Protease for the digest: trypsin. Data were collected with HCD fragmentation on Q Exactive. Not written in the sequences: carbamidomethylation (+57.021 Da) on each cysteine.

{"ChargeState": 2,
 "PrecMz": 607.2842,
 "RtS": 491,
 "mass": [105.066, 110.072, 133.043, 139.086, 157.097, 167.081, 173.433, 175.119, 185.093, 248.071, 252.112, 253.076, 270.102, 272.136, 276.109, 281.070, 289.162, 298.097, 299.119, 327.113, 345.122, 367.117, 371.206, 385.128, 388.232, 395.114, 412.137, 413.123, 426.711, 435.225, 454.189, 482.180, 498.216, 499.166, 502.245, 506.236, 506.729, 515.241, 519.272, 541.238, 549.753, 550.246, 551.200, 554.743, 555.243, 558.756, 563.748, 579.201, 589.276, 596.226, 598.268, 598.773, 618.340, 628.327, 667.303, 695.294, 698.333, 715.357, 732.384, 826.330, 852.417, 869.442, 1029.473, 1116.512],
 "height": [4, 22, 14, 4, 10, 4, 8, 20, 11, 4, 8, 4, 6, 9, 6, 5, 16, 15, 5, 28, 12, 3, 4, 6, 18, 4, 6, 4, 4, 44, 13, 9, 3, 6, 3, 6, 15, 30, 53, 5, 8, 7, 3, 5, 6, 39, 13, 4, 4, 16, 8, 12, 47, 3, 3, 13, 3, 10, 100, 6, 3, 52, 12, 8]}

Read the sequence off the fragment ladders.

The precursor at m/z 607.2842 with charge 2+ has a neutral mass of 1212.554 Da.

From the C-terminus, the y series, with water plus one proton (19.018) as its origin:
y1 175.119: +156.101 = R
y2 289.162: +114.043 = N
y3 388.232: +99.070 = V
y4 519.272: +131.040 = M
y5 618.340: +99.068 = V
y6 732.384: +114.044 = N
y7 869.442: +137.058 = H
y8 1029.473: +160.031 = C(+57.02)
y9 1116.512: +87.039 = S
Gap from the last y ion to MH+: 97.05 = P

Reading from the N-terminal end, the b series starts at a proton (1.007):
b2 185.093: +184.086 = possibly P + S
b3 345.122: +160.029 = C(+57.02)
b4 482.180: +137.058 = H
b5 596.226: +114.046 = N
b6 695.294: +99.068 = V
b7 826.330: +131.036 = M
Whole peptide (MH+, less water) minus the last b ion: 369.22 = residues not identified by this step

The peptide in the match is PSCHNVMVNR, at 1212.549 Da by calculation.

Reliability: secure, 99%
What each peak is:
- immonium H, 110.07
- immonium C(cam), 133.04
- a2, 157.10
- b2-H2O, 167.08
- y1, 175.12
- b2, 185.09
- internal-SC, 248.07
- internal-HN, 252.11
- internal-CH-CO, 270.10
- y2-NH3, 272.14
- y2, 289.16
- internal-CH, 298.10
- b3-H2O, 327.11
- b3, 345.12
- internal-SCH-H2O, 367.12
- y3-NH3, 371.21
- internal-SCH, 385.13
- y3, 388.23
- y7-NH3++, 426.71
- y7++, 435.23
- a4, 454.19
- b4, 482.18
- y4-NH3, 502.25
- y8-NH3++, 506.73
- y8++, 515.24
- y4, 519.27
- y9-H2O++, 549.75
- y9-NH3++, 550.25
- y9++, 558.76
- b5-NH3, 579.20
- b5, 596.23
- precursor-NH3++, 598.77
- y5, 618.34
- a6, 667.30
- b6, 695.29
- y6-NH3, 715.36
- y6, 732.38
- b7, 826.33
- y7-NH3, 852.42
- y7, 869.44
- y8, 1029.47
- y9, 1116.51